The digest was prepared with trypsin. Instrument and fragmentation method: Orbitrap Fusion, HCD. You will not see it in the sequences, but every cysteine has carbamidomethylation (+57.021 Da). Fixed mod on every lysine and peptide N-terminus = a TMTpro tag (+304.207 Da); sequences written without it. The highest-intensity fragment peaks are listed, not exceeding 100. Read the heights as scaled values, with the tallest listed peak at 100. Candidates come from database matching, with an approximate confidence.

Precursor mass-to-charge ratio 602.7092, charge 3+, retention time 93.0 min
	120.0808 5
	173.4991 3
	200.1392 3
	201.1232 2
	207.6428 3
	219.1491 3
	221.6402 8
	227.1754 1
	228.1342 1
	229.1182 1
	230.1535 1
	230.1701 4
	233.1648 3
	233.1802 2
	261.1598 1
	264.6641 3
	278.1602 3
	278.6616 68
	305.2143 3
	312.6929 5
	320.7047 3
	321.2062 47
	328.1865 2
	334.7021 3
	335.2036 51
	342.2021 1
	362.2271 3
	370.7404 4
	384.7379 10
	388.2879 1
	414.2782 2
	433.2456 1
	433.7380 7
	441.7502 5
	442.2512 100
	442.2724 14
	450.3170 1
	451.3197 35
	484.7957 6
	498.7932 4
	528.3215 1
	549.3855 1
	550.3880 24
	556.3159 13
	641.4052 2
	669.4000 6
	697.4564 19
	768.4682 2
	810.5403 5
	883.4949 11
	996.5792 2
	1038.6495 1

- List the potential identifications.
  HNIVDILFVK (99%)

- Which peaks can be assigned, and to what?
  120.0808 imm F
200.1392 internal NI-CO
201.1232 internal DI-CO
221.6402 b1 2+
227.1754 internal IL
228.1342 internal NI
229.1182 internal DI
233.1648 internal LF-CO
261.1598 internal LF
278.6616 b2 2+
305.2143 tag ion
328.1865 internal IVD
335.2036 b3 2+
342.2021 internal DIL
384.7379 b4 2+
414.2782 a1
433.2456 b5-H2O 2+
433.7380 b5-NH3 2+
442.2512 b5 2+
442.2724 b1
451.3197 y1
498.7932 b6 2+
528.3215 a2
550.3880 y2
556.3159 b2
641.4052 a3
669.4000 b3
697.4564 y3
768.4682 b4
810.5403 y4
883.4949 b5
996.5792 b6
1038.6495 y6

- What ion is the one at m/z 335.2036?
  m/z: 335.2036 | Ion: b3 2+ | Description: the first 3 residues (HNI), charge 2+

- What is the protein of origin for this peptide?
  Metal transporter (Cnnm1, A0A8I6G7K3), residues 473 to 482.